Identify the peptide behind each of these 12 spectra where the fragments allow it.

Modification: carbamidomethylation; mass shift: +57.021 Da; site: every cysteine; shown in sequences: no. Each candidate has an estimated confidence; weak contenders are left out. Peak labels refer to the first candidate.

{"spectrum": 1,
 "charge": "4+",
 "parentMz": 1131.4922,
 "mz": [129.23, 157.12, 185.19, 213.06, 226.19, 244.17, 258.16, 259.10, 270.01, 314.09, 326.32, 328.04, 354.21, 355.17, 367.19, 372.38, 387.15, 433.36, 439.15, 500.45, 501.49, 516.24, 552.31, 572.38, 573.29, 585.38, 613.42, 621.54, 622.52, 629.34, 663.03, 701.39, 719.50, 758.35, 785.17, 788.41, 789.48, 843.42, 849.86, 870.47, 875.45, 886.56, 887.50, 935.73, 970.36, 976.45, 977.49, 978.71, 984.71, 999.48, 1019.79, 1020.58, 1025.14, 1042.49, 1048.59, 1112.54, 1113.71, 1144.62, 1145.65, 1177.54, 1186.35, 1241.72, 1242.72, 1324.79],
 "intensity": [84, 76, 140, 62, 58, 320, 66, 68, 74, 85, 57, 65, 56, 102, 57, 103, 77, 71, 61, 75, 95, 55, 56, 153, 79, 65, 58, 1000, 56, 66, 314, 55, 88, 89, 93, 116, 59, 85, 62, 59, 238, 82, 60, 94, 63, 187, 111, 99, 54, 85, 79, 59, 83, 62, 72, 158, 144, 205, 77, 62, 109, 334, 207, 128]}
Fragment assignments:
  244.17 y2 +PK
  372.38 y3 +Q
  501.49 y4 +E
  572.38 y5 +A
  701.39 y6 +E
  788.41 y7 +S
  875.45 y8 +S
  976.45 y9 +T
  1144.62 y11 +PA
  1241.72 y12 +P
  621.54 y12^2
  185.19 b2 +LA
  314.09 b3 +E
  629.34 b6 +GEE
  758.35 b7 +E
  886.56 b8 +K
  1112.54 b10 +PE
  719.50 b13^2 +PDI
  935.73 b17^2
  129.23 y1-18
  226.19 y2-18
  355.17 y3-17
  157.12 a2
  663.03 b12^2 or y13-98^2
  1324.79 y13-98 or b12
  789.48 y7+i
  887.50 b8+i
  977.49 y9+i
  1145.65 y11+i
  1242.72 y12+i
ID: LAEGEEEKPEPDISSEESVSTVEEQENET[Phospho]PPATSSEAEQPK
Assignment confidence: less likely
Also possible: LAEGEEEKPEPDISSEESVS[Phospho]TVEEQENETPPATSSEAEQPK [less likely]; LAEGEEEKPEPDISSEES[Phospho]VSTVEEQENETPPATSSEAEQPK [less likely]; LAEGEEEKPEPDISS[Phospho]EESVSTVEEQENETPPATSSEAEQPK [less likely]
The doubt is over which residue is modified.
Precursor neutral mass: 4521.940 Da

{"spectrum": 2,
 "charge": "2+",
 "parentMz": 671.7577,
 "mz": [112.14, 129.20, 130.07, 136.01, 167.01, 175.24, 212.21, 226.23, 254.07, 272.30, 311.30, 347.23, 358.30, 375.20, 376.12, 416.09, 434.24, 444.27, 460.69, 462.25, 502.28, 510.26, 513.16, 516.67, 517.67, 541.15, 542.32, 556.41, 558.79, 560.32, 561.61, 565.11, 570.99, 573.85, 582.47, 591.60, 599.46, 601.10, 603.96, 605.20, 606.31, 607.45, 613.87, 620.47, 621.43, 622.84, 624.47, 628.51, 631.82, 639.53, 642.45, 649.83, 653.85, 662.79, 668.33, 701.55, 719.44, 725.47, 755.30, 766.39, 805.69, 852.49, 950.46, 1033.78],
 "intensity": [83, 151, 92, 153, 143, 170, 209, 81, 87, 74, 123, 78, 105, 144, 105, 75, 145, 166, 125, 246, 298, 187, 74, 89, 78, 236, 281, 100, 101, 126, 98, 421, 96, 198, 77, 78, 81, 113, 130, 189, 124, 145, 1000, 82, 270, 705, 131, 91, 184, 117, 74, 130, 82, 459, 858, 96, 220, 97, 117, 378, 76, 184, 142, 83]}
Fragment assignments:
  175.24 y1 +R
  502.28 y4 +PTE
  766.39 y6 +PS[Phospho]
  950.46 y8 +PS
  226.23 b2 +QP
  668.33 y6-98
  755.30 y7-98
  852.49 y8-98
  375.20 b3-18
  560.32 b5-17
  462.25 a4
  622.84 parent-98^2
  662.79 parent-18^2
ID: QPS[Phospho]PSPS[Phospho]PTER
Assignment confidence: highly likely
Also possible: QPS[Phospho]PSPSPT[Phospho]ER [less likely]
The doubt is over which residue is modified.
Chemical formula: C49H81N15O25P2
Backbone bonds with an ion: 5 of 10
Protein: Protein PML (PML, P29590)
Organism: Homo sapiens
Precursor neutral mass: 1341.501 Da

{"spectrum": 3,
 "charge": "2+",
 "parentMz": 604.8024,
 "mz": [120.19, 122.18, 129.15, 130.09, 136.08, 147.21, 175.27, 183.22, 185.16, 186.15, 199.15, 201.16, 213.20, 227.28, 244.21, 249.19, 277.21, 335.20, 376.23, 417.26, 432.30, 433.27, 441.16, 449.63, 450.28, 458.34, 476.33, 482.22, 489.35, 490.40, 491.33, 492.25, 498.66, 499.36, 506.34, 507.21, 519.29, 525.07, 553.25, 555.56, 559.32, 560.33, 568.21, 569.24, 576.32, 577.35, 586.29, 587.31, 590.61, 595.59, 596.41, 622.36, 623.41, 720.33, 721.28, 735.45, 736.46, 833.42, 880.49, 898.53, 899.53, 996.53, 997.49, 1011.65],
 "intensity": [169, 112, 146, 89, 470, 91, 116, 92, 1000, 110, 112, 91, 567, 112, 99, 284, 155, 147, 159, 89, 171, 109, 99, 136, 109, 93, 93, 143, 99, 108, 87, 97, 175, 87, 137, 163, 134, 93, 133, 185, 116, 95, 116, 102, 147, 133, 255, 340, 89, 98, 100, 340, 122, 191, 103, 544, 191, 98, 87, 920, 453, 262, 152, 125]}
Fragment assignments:
  147.21 y1 +K
  335.20 y3 +TS
  482.22 y4 +F
  553.25 y5 +A
  277.21 y5^2
  720.33 y6 +S[Phospho]
  833.42 y7 +L
  417.26 y7^2
  996.53 y8 +Y
  213.20 b2 +VL
  376.23 b3 +Y
  489.35 b4 +L
  129.15 y1-18
  622.36 y6-98
  735.45 y7-98
  898.53 y8-98
  1011.65 y9-98
  185.16 a2
  120.19 immonium F
  136.08 immonium Y
  623.41 y6-98+i
  721.28 y6+i
  736.46 y7-98+i
  899.53 y8-98+i
  997.49 y8+i
ID: VLYLS[Phospho]AFTSK
Assignment confidence: almost certain
Chemical formula: C54H86N11O18P
Backbone bonds with an ion: 7 of 9
Protein: Thy-1 membrane glycoprotein (THY1, P04216)
Organism: Homo sapiens
Precursor neutral mass: 1207.590 Da

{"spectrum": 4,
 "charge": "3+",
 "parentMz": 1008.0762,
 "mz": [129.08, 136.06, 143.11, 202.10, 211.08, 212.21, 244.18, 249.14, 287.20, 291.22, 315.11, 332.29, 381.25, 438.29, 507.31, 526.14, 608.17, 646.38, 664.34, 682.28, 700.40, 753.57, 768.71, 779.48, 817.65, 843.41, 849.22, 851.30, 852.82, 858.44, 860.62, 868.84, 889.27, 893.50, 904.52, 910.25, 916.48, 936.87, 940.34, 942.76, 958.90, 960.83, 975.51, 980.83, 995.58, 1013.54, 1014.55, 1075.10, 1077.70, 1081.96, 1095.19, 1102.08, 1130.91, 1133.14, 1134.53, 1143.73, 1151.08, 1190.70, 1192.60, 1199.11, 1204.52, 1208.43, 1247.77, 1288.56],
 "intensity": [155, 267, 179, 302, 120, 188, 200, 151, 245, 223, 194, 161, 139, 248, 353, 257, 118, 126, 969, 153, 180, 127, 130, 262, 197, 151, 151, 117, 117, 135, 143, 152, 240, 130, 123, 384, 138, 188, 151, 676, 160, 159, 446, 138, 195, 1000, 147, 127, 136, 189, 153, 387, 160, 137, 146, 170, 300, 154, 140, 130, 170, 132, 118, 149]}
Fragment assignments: none
ID: unidentified
Precursor neutral mass: 3021.207 Da

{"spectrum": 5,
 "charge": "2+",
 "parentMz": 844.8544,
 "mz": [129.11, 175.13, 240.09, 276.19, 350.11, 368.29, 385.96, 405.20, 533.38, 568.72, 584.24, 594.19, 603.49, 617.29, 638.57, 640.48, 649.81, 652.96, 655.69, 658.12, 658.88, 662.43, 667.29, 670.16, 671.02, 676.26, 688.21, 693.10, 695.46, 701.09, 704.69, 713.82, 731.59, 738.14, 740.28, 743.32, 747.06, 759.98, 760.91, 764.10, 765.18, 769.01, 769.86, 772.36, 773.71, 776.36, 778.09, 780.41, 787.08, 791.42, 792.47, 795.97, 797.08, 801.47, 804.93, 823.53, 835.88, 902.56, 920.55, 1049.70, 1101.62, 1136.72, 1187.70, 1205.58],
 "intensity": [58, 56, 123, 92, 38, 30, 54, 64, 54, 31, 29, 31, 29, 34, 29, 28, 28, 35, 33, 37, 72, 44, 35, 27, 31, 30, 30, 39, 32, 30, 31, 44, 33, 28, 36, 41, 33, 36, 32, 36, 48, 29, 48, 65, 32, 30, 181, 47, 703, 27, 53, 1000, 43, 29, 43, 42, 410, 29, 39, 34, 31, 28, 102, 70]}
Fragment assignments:
  175.13 y1 +R
  276.19 y2 +T
  405.20 y3 +E
  533.38 y4 +K
  662.43 y5 +E
  791.42 y6 +E
  920.55 y7 +E
  568.72 y9^2 +SE
  780.41 y12^2 +KQS[Phospho]
  1205.58 y10-98
  667.29 y11-98^2
  240.09 b2-18
  368.29 b3-18
  795.97 parent-98^2
  835.88 parent-18^2
ID: EKQS[Phospho]SEEEEKETR
Assignment confidence: highly likely
Chemical formula: C63H106N19O33P
Backbone bonds with an ion: 9 of 12
Protein: Zinc transporter SLC39A7 (SLC39A7, Q92504)
Organism: Homo sapiens
Precursor neutral mass: 1687.694 Da

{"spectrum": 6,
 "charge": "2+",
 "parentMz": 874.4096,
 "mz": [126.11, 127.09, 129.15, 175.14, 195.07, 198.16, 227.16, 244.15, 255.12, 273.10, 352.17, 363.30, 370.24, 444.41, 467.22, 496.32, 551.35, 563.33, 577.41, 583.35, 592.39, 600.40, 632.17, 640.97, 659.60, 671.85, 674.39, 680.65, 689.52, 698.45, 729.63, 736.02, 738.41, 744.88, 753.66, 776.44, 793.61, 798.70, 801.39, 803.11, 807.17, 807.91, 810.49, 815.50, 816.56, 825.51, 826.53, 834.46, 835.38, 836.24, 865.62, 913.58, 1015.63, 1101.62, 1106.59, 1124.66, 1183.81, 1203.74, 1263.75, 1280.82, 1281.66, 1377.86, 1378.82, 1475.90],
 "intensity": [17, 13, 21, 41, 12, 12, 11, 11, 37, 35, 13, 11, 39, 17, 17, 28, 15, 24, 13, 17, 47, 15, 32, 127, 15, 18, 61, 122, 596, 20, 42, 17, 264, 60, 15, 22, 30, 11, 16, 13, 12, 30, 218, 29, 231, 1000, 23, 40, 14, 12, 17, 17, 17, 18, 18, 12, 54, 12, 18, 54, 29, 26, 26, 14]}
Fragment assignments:
  175.14 y1 +R
  698.45 y5
  1378.82 y12
  273.10 b3 +GSQ
  370.24 b4 +P
  600.40 y5-98
  815.50 y7-98
  1015.63 y9-98
  1183.81 y11-98
  592.39 y11-98^2
  1280.82 y12-98
  640.97 y12-98^2
  1377.86 y13-98
  689.52 y13-98^2
  793.61 y14-18^2
  255.12 b3-18
  738.41 y13^2 or b15-98^2
  825.51 parent-98^2
ID: GSQPPPAAESQSS[Phospho]LRR
Assignment confidence: about even
Also possible: GSQPPPAAESQS[Phospho]SLRR [about even]; GSQPPPAAES[Phospho]QSSLRR [less likely]
The doubt is over which residue is modified.
Protein: Band 4.1-like protein 2 (EPB41L2, O43491)
Organism: Homo sapiens
Precursor neutral mass: 1746.805 Da

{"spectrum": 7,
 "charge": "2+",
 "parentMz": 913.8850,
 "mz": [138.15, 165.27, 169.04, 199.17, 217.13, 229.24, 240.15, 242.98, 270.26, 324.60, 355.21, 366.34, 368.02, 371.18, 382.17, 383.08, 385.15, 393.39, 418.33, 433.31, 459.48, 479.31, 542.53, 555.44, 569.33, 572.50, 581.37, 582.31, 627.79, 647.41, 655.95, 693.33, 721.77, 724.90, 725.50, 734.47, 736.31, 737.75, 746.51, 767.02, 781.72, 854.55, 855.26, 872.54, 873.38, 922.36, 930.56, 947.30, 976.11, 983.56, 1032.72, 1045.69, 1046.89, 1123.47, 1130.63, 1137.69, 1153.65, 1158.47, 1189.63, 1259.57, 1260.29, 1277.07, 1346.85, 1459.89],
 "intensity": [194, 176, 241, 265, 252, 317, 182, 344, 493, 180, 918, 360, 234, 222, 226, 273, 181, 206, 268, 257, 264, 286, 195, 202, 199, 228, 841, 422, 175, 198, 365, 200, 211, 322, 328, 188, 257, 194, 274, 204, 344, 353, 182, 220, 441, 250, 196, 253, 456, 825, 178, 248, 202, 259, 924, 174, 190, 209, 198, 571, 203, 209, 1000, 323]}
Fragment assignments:
  418.33 y3 +GWR
  581.37 y4 +Y
  725.50 y6 +GS
  854.55 y7 +E
  983.56 y8 +E
  1130.63 y9 +F
  1259.57 y10 +E
  1346.85 y11 +S
  1459.89 y12 +L
  270.26 b3-98
  746.51 b7-98
  582.31 y4+i
ID: S[Phospho]LSLSEFEEGSYGWR
Assignment confidence: more likely than not
Also possible: SLS[Phospho]LSEFEEGSYGWR [less likely]
The doubt is over which residue is modified.
Protein: Solute carrier organic anion transporter family member 4C1 (SLCO4C1, Q6ZQN7)
Organism: Homo sapiens
Precursor neutral mass: 1825.755 Da

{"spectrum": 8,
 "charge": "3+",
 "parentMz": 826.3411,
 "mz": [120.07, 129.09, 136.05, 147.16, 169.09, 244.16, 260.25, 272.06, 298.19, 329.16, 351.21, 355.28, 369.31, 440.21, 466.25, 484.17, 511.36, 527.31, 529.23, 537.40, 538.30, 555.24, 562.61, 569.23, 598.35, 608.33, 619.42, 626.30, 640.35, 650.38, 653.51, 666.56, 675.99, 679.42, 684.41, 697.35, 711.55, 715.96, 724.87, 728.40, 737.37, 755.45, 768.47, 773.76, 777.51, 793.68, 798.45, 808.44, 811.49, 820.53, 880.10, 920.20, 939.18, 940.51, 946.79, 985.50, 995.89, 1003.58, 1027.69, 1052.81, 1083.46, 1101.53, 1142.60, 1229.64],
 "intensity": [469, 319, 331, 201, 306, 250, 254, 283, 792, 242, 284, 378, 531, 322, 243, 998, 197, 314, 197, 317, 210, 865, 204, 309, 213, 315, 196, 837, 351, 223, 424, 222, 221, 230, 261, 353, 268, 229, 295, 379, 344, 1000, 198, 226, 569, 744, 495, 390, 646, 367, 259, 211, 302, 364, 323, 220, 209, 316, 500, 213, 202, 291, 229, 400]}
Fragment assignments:
  653.51 y5
  811.49 y7 +SA
  940.51 y8 +E
  1027.69 y9 +S
  1142.60 y10 +D
  1229.64 y11 +S
  244.16 b2 +RS
  569.23 b5 +S[Phospho]AS
  755.45 b7 +VS
  1101.53 b11
  650.38 b6-18
  737.37 b7-18
  329.16 b7-98^2
  1003.58 b11-98
  619.42 b13-98^2
  793.68 parent-98^3
  820.53 parent-18^3
  120.07 immonium F
  136.05 immonium Y
ID: RSS[Phospho]ASVSDSSGFSDSESADSLYR
Assignment confidence: about even
Also possible: RSSAS[Phospho]VSDSSGFSDSESADSLYR [less likely]; RS[Phospho]SASVSDSSGFSDSESADSLYR [less likely]
The doubt is over which residue is modified.
Protein: Regulator of cell cycle RGCC (RGCC, Q9H4X1)
Organism: Homo sapiens
Precursor neutral mass: 2476.001 Da

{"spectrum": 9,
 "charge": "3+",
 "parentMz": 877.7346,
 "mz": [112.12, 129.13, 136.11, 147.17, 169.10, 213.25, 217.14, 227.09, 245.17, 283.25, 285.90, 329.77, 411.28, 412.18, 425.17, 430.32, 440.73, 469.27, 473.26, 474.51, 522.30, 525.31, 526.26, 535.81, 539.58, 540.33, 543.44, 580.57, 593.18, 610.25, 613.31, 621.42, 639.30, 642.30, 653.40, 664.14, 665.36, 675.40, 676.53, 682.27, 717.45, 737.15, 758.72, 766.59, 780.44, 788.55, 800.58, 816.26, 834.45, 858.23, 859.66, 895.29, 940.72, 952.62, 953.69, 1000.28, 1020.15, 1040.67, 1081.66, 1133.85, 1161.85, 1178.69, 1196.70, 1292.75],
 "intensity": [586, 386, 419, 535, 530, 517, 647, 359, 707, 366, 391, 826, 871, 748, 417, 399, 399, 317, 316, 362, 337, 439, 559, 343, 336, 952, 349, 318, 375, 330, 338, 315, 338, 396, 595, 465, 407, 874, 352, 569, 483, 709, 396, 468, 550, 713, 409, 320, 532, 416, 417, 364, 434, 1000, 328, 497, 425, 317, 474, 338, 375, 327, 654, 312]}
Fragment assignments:
  147.17 y1 +K
  411.28 y3 +YT
  540.33 y4 +E
  653.40 y5 +L
  766.59 y6 +I
  952.62 y8 +GE
  1081.66 y9 +E
  834.45 y14^2
  780.44 b6
  613.31 b5 or b11-98^2
  136.11 immonium Y
  953.69 y8+i
ID: QWNLAS[Phospho]PSEETLNEGEILEYTK
Assignment confidence: highly likely
Chemical formula: C112H172N27O44P
Backbone bonds with an ion: 9 of 21
Protein: Calmodulin-regulated spectrin-associated protein 2 (CAMSAP2, Q08AD1)
Organism: Homo sapiens
Precursor neutral mass: 2630.182 Da

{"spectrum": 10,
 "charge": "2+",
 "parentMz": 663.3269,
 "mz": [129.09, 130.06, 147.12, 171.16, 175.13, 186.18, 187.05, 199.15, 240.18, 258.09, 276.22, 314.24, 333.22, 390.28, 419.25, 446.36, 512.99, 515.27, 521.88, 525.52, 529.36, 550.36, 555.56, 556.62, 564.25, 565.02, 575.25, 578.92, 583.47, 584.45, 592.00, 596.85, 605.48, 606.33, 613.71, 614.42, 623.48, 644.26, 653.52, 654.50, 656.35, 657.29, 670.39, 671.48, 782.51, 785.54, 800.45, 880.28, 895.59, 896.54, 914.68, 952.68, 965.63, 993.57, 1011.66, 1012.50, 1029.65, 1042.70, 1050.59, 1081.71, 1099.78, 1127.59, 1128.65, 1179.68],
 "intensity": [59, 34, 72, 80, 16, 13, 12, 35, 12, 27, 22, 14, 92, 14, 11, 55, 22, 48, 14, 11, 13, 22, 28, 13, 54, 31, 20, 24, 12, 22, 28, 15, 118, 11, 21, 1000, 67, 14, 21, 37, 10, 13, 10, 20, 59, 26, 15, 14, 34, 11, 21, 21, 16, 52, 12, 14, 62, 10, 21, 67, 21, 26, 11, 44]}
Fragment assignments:
  147.12 y1 +K
  276.22 y2 +E
  333.22 y3 +G
  446.36 y4 +I
  575.25 y5 +E
  1127.59 y9
  564.25 y9^2
  199.15 b2 +VV
  584.45 b5 +TQR
  993.57 b8 +S[Phospho]EI
  1050.59 b9 +G
  1179.68 b10 +E
  129.09 y1-18
  800.45 y7-98
  1029.65 y9-98
  1128.65 y10-98
  653.52 b6-98
  782.51 b7-98
  895.59 b8-98
  952.68 b9-98
  1081.71 b10-98
  171.16 a2
  614.42 parent-98^2
  654.50 parent-18^2
  896.54 b8-98+i
ID: VVTQRS[Phospho]EIGEK
Assignment confidence: almost certain
Chemical formula: C52H93N16O22P
Backbone bonds with an ion: 7 of 10
Protein: Centrosomal protein of 170 kDa (CEP170, Q5SW79)
Organism: Homo sapiens
Precursor neutral mass: 1324.639 Da

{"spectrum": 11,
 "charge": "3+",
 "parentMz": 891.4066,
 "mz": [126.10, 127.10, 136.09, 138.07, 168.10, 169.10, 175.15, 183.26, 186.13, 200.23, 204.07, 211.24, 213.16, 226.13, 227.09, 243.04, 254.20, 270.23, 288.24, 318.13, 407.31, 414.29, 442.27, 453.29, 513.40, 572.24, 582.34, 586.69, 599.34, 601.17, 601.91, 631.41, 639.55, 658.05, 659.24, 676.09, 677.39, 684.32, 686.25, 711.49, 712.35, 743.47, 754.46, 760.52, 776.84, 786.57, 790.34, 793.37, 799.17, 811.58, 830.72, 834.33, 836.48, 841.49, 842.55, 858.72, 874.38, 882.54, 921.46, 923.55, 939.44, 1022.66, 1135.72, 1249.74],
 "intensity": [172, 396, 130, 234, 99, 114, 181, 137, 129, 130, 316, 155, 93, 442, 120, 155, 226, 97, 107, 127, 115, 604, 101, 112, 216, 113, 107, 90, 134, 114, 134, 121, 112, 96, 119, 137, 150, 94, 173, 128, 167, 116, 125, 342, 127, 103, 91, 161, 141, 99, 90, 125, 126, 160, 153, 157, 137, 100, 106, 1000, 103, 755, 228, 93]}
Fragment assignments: none
ID: not identified
Precursor neutral mass: 2671.198 Da

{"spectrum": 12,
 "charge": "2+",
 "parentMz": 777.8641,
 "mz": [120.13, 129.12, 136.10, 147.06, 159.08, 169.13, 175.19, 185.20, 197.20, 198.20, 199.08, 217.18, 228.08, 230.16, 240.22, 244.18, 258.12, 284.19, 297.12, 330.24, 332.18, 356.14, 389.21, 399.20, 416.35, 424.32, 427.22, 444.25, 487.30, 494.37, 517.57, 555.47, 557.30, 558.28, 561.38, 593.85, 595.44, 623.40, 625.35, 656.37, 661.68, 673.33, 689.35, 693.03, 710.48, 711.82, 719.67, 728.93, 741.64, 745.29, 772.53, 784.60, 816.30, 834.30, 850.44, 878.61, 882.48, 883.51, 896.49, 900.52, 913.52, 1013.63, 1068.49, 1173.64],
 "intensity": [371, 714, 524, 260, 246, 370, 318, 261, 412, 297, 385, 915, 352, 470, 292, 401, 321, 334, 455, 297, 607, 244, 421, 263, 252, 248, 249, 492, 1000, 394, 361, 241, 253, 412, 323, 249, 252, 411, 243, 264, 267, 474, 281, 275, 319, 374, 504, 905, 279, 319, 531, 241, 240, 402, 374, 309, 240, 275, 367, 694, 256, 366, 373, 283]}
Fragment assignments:
  147.06 y1 +K
  487.30 y4 +PDQ
  558.28 y5 +A
  673.33 y6 +D
  772.53 y7 +V
  900.52 y8 +Q
  1013.63 y9 +I
  228.08 b2 +LN
  882.48 b7
  1068.49 b9 +DA
  129.12 y1-18
  883.51 y8-17
  297.12 b3-98
  444.25 b4-98
  557.30 b5-98
  784.60 b7-98
  728.93 parent-98^2
  120.13 immonium F
ID: LNS[Phospho]FIQVDAPDQK
Assignment confidence: almost certain
Chemical formula: C65H104N17O25P
Backbone bonds with an ion: 8 of 12
Protein: Adenomatous polyposis coli protein (APC, P25054)
Organism: Homo sapiens
Precursor neutral mass: 1553.714 Da

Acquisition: organism=Homo sapiens. The mass spectrometer used for acquisition was Orbitrap Fusion Lumos. Fragment m/z values are accurate only to about 0.5.